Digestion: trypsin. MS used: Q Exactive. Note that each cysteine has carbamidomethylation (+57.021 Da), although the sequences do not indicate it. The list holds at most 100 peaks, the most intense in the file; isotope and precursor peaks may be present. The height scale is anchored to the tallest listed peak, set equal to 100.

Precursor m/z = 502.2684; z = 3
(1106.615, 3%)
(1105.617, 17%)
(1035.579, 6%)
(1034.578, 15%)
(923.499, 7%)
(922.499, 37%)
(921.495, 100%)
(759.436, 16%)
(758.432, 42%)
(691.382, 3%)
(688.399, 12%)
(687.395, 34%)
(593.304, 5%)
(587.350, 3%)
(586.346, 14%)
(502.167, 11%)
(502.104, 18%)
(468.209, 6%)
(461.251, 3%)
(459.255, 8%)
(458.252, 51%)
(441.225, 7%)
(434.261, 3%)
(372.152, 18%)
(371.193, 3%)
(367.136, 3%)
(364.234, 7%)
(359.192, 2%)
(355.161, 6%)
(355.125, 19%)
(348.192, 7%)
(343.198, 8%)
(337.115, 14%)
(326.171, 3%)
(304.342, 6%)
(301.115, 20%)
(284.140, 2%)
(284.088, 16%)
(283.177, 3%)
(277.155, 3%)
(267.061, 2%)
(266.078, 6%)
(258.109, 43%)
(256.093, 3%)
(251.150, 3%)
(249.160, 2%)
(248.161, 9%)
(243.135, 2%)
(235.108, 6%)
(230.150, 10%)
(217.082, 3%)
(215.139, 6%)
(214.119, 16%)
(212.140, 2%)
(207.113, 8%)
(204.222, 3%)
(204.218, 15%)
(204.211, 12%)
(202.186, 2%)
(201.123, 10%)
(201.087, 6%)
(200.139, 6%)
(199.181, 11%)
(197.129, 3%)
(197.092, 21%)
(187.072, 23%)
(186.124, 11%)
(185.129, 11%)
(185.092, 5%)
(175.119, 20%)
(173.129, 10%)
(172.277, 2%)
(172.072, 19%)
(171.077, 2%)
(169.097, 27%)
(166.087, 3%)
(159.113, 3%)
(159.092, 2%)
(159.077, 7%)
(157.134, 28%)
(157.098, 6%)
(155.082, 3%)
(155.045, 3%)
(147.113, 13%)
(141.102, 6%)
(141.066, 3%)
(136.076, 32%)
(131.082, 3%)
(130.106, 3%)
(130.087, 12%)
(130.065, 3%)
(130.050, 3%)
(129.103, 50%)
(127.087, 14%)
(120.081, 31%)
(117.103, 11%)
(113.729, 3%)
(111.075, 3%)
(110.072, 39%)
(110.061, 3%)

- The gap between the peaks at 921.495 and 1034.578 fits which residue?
  Observed 113.083, residue mass 113.084, matched to leucine or isoleucine (L/I).

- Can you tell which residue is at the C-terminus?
  Arginine (R)

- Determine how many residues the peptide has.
  Its length is 13 residues.

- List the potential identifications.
  1) VNGEAIYATKPWR | 99%

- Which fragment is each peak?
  [(921.50, "y_7"), (458.25, "y_3"), (258.11, "int(GEA)"), (758.43, "y_6"), (922.50, "y_7 13C"), (687.40, "y_5"), (136.08, "imm Y"), (197.09, "b_2-NH3"), (175.12, "y_1"), (301.12, "int(NGE)"), (372.15, "int(NGEA)"), (1105.62, "y_9"), (759.44, "y_6 13C"), (214.12, "b_2"), (1034.58, "y_8"), (586.35, "y_4"), (688.40, "y_5 13C"), (186.12, "a_2"), (459.26, "y_3 13C"), (923.50, "y_7 13C2"), (441.23, "y_3-NH3"), (348.19, "int(AIY)"), (1035.58, "y_8 13C"), (461.25, "y_7++"), (1106.62, "y_9 13C"), (371.19, "int(GEAI)"), (587.35, "y_4 13C"), (159.09, "imm W")]

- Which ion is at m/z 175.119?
  m/z: 175.119 | Ion: y_1 | Description: the last residue (R), charge 1+

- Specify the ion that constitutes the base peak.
  Identity of m/z 921.495: y_7 - the last 7 residues (YATKPWR), charge 1+.